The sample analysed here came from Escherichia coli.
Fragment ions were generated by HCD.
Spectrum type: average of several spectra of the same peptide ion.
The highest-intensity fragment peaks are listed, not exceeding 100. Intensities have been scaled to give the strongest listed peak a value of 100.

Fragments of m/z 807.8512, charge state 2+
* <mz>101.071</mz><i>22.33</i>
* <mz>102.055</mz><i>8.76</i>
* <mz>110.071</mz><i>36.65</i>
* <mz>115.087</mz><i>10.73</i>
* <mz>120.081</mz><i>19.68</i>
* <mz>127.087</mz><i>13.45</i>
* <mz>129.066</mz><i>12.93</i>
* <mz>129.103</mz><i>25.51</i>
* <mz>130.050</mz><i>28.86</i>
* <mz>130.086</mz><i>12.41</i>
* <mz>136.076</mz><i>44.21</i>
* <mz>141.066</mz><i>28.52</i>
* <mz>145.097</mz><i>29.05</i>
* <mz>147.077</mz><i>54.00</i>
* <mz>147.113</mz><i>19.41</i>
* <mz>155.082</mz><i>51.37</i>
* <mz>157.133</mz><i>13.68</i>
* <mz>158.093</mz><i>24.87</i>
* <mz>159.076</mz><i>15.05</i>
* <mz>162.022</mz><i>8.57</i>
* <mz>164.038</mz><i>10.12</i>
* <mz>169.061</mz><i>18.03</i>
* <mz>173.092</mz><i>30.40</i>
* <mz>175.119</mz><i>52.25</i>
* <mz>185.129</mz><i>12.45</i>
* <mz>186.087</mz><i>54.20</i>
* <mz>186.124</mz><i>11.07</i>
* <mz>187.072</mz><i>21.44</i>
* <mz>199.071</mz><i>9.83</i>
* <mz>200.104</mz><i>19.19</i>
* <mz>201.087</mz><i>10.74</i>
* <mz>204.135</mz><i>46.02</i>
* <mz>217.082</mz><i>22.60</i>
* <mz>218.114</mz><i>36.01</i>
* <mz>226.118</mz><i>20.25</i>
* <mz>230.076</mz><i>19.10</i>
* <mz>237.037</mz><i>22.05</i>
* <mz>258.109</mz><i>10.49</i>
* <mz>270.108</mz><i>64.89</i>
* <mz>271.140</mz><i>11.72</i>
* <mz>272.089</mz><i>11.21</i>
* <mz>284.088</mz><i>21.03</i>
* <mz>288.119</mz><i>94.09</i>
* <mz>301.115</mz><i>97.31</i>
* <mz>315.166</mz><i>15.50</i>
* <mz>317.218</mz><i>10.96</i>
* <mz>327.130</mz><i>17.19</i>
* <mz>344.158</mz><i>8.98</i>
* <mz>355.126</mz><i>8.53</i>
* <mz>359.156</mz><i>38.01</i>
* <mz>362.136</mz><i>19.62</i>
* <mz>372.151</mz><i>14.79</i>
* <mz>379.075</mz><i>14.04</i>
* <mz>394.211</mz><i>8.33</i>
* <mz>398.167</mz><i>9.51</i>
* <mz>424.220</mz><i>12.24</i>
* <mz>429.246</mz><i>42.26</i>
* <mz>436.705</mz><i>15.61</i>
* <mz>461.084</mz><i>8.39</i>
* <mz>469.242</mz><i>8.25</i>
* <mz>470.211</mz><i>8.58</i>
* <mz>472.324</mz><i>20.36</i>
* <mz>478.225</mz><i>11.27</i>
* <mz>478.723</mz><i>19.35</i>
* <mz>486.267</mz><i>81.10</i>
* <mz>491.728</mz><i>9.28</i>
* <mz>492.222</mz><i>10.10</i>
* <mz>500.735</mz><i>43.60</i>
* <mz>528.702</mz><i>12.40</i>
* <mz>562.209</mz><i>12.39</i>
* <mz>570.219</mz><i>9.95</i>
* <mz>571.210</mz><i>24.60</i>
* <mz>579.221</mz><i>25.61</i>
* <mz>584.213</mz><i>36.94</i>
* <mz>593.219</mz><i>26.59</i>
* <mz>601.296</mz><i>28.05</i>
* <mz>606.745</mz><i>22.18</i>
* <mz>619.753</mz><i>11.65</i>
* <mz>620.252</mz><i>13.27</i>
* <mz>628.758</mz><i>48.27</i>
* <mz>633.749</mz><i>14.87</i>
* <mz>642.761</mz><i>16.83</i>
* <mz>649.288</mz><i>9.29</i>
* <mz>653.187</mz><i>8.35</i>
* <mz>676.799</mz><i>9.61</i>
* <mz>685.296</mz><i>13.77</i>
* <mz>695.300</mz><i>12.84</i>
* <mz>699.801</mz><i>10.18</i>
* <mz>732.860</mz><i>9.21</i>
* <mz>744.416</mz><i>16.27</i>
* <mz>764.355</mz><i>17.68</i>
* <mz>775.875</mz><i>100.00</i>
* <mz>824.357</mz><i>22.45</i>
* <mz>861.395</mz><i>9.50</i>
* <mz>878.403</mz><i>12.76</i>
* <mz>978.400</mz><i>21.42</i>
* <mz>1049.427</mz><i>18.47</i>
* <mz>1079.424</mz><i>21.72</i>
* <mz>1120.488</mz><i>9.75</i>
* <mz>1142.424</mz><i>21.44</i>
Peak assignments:
  147.113 y1 +K
  204.135 y2 +G
  429.246 y4 +PQ
  486.267 y5 +G
  601.296 y6 +D
  764.355 y7 +Y
  878.403 y8 +N
  173.092 b2 +AT
  288.119 b3 +D
  359.156 b4 +A
  129.103 y1-18
  130.086 y1-17
  186.124 y2-18
  315.166 y3-17
  469.242 y5-17
  155.082 b2-18
  270.108 b3-18
  145.097 a2
  398.167 int. DGPQ
  101.071 imm(Q)
  136.076 imm(Y)
First choice: ATDALC(+162.05)NYDGPQGK, probability 99%
Calculated mass: 1613.6879 Da
Backbone bonds with an ion: 10 of 13
Organism: Escherichia coli